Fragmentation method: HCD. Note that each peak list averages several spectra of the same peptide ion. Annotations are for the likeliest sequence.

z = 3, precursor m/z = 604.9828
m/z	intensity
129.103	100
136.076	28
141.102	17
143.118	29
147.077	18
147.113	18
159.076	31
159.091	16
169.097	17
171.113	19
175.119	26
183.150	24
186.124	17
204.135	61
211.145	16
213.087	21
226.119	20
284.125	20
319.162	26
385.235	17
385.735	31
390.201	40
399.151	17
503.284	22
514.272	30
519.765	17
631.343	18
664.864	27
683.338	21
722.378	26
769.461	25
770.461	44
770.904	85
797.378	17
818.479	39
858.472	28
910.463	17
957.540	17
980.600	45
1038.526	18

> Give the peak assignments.
* 129.103 = y1-H2O
* 147.113 = y1
* 159.076 = b2
* 186.124 = y2-H2O
* 204.135 = y2
* 284.125 = internal PDA
* 319.162 = y3
* 390.201 = y4
* 399.151 = internal PDAD
* 503.284 = y5
* 631.343 = y6
* 858.472 = y8
* 957.540 = y9

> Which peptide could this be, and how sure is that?
TGIPDADK[+58.0055]VNIQIADGK
Reliability: 0.99
Lower-ranked matches: none in contention

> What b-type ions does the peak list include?
b2.